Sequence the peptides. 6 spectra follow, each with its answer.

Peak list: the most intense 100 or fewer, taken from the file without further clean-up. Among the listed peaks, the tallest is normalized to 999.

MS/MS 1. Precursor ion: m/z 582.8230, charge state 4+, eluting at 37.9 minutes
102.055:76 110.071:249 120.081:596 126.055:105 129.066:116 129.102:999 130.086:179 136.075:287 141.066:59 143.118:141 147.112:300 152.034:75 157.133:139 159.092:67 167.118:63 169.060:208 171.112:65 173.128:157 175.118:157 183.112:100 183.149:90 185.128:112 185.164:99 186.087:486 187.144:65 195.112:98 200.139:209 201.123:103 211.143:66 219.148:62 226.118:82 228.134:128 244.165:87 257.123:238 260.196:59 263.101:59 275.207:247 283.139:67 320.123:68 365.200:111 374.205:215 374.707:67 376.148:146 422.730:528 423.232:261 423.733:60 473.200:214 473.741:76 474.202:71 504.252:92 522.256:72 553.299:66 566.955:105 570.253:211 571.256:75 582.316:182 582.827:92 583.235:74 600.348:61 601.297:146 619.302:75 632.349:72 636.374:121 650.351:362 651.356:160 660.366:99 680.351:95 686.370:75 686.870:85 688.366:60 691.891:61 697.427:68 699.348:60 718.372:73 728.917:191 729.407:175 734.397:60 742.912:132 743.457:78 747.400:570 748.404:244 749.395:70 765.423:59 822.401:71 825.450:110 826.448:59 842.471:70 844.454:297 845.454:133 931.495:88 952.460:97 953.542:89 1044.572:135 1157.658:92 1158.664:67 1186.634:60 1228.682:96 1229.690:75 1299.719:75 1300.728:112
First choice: GQAALDRLKVFDGIPPPYDKK
Estimated probability: 0.99
PTMs: none
Formula: C107H170N28O30
Mass error: -0.4 ppm
Intensity explained: 64%
From protein: Large ribosomal subunit protein uL13 (RPL13A, P40429)
Residues the ladder does not order: G1-Q2, A4-L8, V10-F11, D12-G13, Y18-D19
Identified fragments: F immonium = 120.081, y1-H2O = 129.102, y1-NH3 = 130.086, Y immonium = 136.075, GI-CO internal = 143.118, y1 = 147.112, AL-CO internal = 157.133, PP-CO internal = 167.118, b2-NH3 = 169.060, GI internal = 171.112, IP-CO internal = 183.149, AL internal = 185.128, b2 = 186.087, PP internal = 195.112, IP internal = 211.143, b3 = 257.123, FD internal = 263.101, y2 = 275.207, FDG internal = 320.123, y6-H2O²⁺ = 365.200, y6²⁺ = 374.205, y6²⁺+i = 374.707, PYD internal = 376.148, y7²⁺ = 422.730, y7²⁺+i = 423.232, y7²⁺+2i = 423.733, PPYD internal = 473.200, PPYD internal+i = 474.202, y4 = 553.299, PPPYD internal = 570.253, PPPYD internal+i = 571.256, b11²⁺ = 600.348, PPYDK internal = 601.297, y5 = 650.351, y5+i = 651.356, b13²⁺ = 686.370, b13²⁺+i = 686.870, y12²⁺ = 688.366, b14-NH3²⁺ = 734.397, b14²⁺ = 742.912, y6 = 747.400, y6+i = 748.404, b8 = 825.450, b8+i = 826.448, y7 = 844.454, y7+i = 845.454, b9 = 953.542

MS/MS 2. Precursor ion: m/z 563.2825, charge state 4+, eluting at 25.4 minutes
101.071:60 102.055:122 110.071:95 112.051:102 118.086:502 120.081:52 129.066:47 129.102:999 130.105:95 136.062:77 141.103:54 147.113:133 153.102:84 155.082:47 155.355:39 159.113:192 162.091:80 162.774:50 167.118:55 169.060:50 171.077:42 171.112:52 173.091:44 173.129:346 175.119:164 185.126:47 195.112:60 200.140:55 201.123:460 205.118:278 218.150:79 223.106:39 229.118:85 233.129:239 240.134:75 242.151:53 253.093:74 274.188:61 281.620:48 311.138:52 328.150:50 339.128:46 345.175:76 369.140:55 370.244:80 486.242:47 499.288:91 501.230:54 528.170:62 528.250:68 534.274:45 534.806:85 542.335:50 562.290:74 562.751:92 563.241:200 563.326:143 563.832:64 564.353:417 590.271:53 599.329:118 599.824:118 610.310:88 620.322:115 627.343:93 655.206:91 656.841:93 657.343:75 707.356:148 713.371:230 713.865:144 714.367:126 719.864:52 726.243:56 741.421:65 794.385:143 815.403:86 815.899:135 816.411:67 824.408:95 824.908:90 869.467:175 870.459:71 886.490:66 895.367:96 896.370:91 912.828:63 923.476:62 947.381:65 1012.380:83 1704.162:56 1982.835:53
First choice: KLQEQLEKAEDGSSSKEGTSV
Estimated probability: 0.99
PTMs: none
Formula: C92H156N26O39
Mass error: -0.6 ppm
Intensity explained: 25%
From protein: Ribosome-binding protein 1 (RRBP1, Q9P2E9)
Residues the ladder does not order: K1-Q3, L6-E7, K8-A9, G12-S13, K16-T19
Identified fragments: Q immonium = 101.071, E immonium = 102.055, y1 = 118.086, y2 = 205.118, y4-H2O = 345.175, b3 = 370.244, b13³⁺ = 486.242, b4 = 499.288, b9²⁺ = 534.806, b10²⁺ = 599.329, b5-NH3 = 610.310, y6 = 620.322, b5 = 627.343, b11²⁺ = 656.841, b11²⁺+i = 657.343, y7 = 707.356, b13-H2O²⁺ = 719.864, y8 = 794.385, b15²⁺ = 815.899, b7 = 869.467

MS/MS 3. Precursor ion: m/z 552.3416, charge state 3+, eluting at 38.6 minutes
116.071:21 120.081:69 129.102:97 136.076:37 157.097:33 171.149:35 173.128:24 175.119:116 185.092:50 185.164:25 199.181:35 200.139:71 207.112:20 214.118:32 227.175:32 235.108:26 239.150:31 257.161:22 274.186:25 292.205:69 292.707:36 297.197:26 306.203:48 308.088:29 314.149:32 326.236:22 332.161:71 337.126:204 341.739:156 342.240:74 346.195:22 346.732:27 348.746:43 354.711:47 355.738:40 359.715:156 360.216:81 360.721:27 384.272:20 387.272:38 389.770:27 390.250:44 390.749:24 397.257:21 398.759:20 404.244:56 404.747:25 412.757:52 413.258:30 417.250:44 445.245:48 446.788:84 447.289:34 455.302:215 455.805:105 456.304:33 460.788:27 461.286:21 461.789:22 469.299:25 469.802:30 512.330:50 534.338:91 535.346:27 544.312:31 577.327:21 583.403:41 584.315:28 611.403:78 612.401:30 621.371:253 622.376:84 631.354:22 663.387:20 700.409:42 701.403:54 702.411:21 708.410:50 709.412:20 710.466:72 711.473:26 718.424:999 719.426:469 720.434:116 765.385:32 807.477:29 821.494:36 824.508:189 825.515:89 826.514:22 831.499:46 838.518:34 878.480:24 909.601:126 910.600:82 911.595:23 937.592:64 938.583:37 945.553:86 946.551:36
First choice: VRKQVVNIPSFIVR
Estimated probability: 0.99
PTMs: none
Formula: C76H131N23O18
Mass error: -0.8 ppm
Intensity explained: 68%
From protein: Small ribosomal subunit protein uS4 (RPS9, P46781)
Residues the ladder does not order: V1-K3
Identified fragments: b2-NH3²⁺ = 120.081, PS-CO internal = 157.097, y1 = 175.119, PS internal = 185.092, SF-CO internal = 207.112, VN internal = 214.118, SF internal = 235.108, b2-NH3 = 239.150, y2-NH3 = 257.161, y2 = 274.186, b5-H2O²⁺ = 297.197, b5²⁺ = 306.203, PSF-H2O internal = 314.149, PSF internal = 332.161, b6-H2O²⁺ = 346.732, b6²⁺ = 355.738, y6²⁺ = 359.715, y6²⁺+i = 360.216, y6²⁺+2i = 360.721, b3 = 384.272, y3 = 387.272, b7-NH3²⁺ = 404.244, b7-NH3²⁺+i = 404.747, b7²⁺ = 412.757, b7²⁺+i = 413.258, IPSF internal = 445.245, b8-NH3²⁺ = 460.788, b8-NH3²⁺+i = 461.286, b8-NH3²⁺+2i = 461.789, b8²⁺ = 469.299, b4 = 512.330, y4 = 534.338, y4+i = 535.346, PSFIV internal = 544.312, a5 = 583.403, b5 = 611.403, y5 = 621.371, y5+i = 622.376, y6-H2O = 700.409, y6-NH3 = 701.403, y6-NH3+i = 702.411, b6 = 710.466, b6+i = 711.473, y6 = 718.424, y6+i = 719.426, y6+2i = 720.434, b7-NH3 = 807.477, b7 = 824.508, b7+i = 825.515, b7+2i = 826.514, y7 = 831.499, a8 = 909.601, a8+i = 910.600, b8 = 937.592, y8 = 945.553, y8+i = 946.551

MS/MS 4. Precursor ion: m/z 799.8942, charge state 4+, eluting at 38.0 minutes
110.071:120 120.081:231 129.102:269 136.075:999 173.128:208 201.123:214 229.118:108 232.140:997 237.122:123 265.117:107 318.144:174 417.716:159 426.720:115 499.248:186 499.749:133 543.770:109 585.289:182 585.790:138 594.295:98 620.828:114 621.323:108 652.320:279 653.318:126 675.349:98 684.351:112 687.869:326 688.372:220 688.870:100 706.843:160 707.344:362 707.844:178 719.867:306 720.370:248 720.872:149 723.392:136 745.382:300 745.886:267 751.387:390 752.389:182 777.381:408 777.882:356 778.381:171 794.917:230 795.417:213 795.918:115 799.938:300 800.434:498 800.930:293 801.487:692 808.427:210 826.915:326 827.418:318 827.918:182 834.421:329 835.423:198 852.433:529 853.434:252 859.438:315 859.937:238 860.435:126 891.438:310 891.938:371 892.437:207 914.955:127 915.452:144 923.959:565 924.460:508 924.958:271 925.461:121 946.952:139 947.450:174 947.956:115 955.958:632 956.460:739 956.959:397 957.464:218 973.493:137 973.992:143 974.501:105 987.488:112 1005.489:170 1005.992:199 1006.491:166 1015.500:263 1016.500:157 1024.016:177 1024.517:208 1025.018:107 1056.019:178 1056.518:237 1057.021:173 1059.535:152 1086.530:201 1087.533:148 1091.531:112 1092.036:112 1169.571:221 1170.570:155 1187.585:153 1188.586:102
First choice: SRGFGFVTYATVEEVDAAM[+15.9949]NARPHKVDGR
Estimated probability: 0.99
PTMs: oxidation on M19
Formula: C138H214N42O44S
Mass error: -1.3 ppm
Intensity explained: 84%
Residues the ladder does not order: S1-F6, A18-D27, G28-R29
Identified fragments: H immonium = 110.071, F immonium = 120.081, Y immonium = 136.075, VT-CO internal = 173.128, VT internal = 201.123, VE internal = 229.118, y2 = 232.140, TY-CO internal = 237.122, TY internal = 265.117, b8-H2O²⁺ = 417.716, b8²⁺ = 426.720, b9-H2O²⁺ = 499.248, b9-H2O²⁺+i = 499.749, b10²⁺ = 543.770, b11-H2O²⁺ = 585.289, b11-H2O²⁺+i = 585.790, b11²⁺ = 594.295, b6 = 652.320, b6+i = 653.318, y12-H2O²⁺ = 675.349, y12²⁺ = 684.351, y13-CH4SO²⁺ = 687.869, y13-CH4SO²⁺+i = 688.372, y13-CH4SO²⁺+2i = 688.870, y13²⁺ = 719.867, y13²⁺+i = 720.370, y13²⁺+2i = 720.872, a7 = 723.392, y14-CH4SO²⁺ = 745.382, y14-CH4SO²⁺+i = 745.886, b7 = 751.387, b7+i = 752.389, y14²⁺ = 777.381, y14²⁺+i = 777.882, y14²⁺+2i = 778.381, y15-CH4SO²⁺ = 794.917, y15-CH4SO²⁺+i = 795.417, y15-CH4SO²⁺+2i = 795.918, y15²⁺ = 826.915, y15²⁺+i = 827.418, y15²⁺+2i = 827.918, b8-H2O = 834.421, b8-H2O+i = 835.423, b8 = 852.433, b8+i = 853.434, y16-CH4SO²⁺ = 859.438, y16-CH4SO²⁺+i = 859.937, y16-CH4SO²⁺+2i = 860.435, y16²⁺ = 891.438, y16²⁺+i = 891.938, y16²⁺+2i = 892.437, y17-CH4SO²⁺ = 923.959, y17-CH4SO²⁺+i = 924.460, y17-CH4SO²⁺+2i = 924.958, y17-CH4SO²⁺+3i = 925.461, y17-H2O²⁺ = 946.952, y17-H2O²⁺+i = 947.450, y17-H2O²⁺+2i = 947.956, y17²⁺ = 955.958, y17²⁺+i = 956.460, y17²⁺+2i = 956.959, y17²⁺+3i = 957.464, y18-CH4SO²⁺ = 973.493, y18-CH4SO²⁺+i = 973.992, y18-CH4SO²⁺+2i = 974.501, y18²⁺ = 1005.489, y18²⁺+i = 1005.992, y18²⁺+2i = 1006.491, b9 = 1015.500, b9+i = 1016.500, y19-CH4SO²⁺ = 1024.016, y19-CH4SO²⁺+i = 1024.517, y19-CH4SO²⁺+2i = 1025.018, y19²⁺ = 1056.019, y19²⁺+i = 1056.518, y19²⁺+2i = 1057.021, y20-CH4SO²⁺ = 1059.535, b10 = 1086.530, b10+i = 1087.533, y20²⁺ = 1091.531, y20²⁺+i = 1092.036, b11-H2O = 1169.571, b11-H2O+i = 1170.570, b11 = 1187.585, b11+i = 1188.586

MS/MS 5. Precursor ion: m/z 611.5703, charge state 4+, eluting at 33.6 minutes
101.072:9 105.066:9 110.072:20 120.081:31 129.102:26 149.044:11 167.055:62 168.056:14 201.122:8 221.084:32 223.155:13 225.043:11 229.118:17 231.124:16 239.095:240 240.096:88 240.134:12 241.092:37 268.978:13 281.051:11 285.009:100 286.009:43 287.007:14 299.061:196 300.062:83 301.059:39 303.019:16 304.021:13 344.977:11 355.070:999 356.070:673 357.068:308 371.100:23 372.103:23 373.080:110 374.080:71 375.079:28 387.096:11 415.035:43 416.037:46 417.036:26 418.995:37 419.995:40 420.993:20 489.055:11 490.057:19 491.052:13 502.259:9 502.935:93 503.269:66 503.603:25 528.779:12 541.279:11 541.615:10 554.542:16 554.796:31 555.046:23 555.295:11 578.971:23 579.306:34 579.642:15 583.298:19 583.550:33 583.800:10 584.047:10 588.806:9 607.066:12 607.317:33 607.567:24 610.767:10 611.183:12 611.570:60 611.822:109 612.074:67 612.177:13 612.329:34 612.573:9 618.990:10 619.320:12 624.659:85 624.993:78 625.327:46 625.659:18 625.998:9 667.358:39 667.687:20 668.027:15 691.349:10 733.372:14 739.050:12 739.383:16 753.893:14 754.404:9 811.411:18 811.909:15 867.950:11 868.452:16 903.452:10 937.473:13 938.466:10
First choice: LDSQKHIDFSLRSPYGGGRPGR
Estimated probability: 0.90
PTMs: none
Formula: C106H167N35O32
Mass error: +0.2 ppm
Intensity explained: 26%
From protein: Small ribosomal subunit protein uS4 (RPS9, P46781)
Residues the ladder does not order: S3-Q4, F9-R12, S13-R22
Identified fragments: Q immonium = 101.072, H immonium = 110.072, F immonium = 120.081, a2 = 201.122, b2 = 229.118, y10²⁺ = 502.259, y14³⁺ = 502.935, y14³⁺+i = 503.269, y14³⁺+2i = 503.603, y15³⁺ = 541.279, y15³⁺+i = 541.615, y20⁴⁺ = 554.542, y20⁴⁺+i = 554.796, y20⁴⁺+2i = 555.046, y20⁴⁺+3i = 555.295, y16³⁺ = 578.971, y16³⁺+i = 579.306, y16³⁺+2i = 579.642, y21⁴⁺ = 583.298, y21⁴⁺+i = 583.550, y21⁴⁺+2i = 583.800, y21⁴⁺+3i = 584.047, precursor-H2O⁴⁺ = 607.066, precursor-NH3⁴⁺ = 607.317, precursor-NH3⁴⁺+i = 607.567, precursor⁴⁺ = 611.570, precursor⁴⁺+i = 611.822, precursor⁴⁺+2i = 612.074, precursor⁴⁺+3i = 612.329, y17³⁺ = 624.659, y17³⁺+i = 624.993, y17³⁺+2i = 625.327, y17³⁺+3i = 625.659, y18³⁺ = 667.358, y18³⁺+i = 667.687, y18³⁺+2i = 668.027, b6-H2O = 691.349, y20³⁺ = 739.050, y20³⁺+i = 739.383, y14²⁺ = 753.893, y15²⁺ = 811.411, y15²⁺+i = 811.909, y16²⁺ = 867.950, y16²⁺+i = 868.452, b8 = 937.473

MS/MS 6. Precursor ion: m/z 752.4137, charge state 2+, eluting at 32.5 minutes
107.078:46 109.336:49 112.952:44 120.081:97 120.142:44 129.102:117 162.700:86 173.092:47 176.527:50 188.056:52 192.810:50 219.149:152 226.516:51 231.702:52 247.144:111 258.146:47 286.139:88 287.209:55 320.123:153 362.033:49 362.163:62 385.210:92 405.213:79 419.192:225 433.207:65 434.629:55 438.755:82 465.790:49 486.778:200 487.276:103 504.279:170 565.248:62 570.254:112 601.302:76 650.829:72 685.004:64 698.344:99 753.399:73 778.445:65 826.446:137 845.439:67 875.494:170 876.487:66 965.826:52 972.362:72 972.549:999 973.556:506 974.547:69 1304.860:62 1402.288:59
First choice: VFDGIPPPYDKKK
Estimated probability: 0.90
PTMs: none
Formula: C72H110N16O19
Mass error: -0.3 ppm
Intensity explained: 59%
Residues the ladder does not order: V1-F2, D3-G4, P8-K13
Identified fragments: F immonium = 120.081, y1-H2O = 129.102, a2 = 219.149, b2 = 247.144, DGI internal = 286.139, FDG internal = 320.123, b4 = 419.192, FDGI internal = 433.207, y8²⁺ = 486.778, y8²⁺+i = 487.276, PPPYD internal = 570.254, PPPYDK internal = 698.344, y6 = 778.445, y7 = 875.494, y8 = 972.549, y8+i = 973.556

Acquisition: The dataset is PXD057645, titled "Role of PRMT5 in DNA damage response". Sample: Homo sapiens. The sample: treatment: untreated. Peptides were produced with trypsin as the protease. Instrument = Orbitrap Exploris 240; fragmentation = HCD.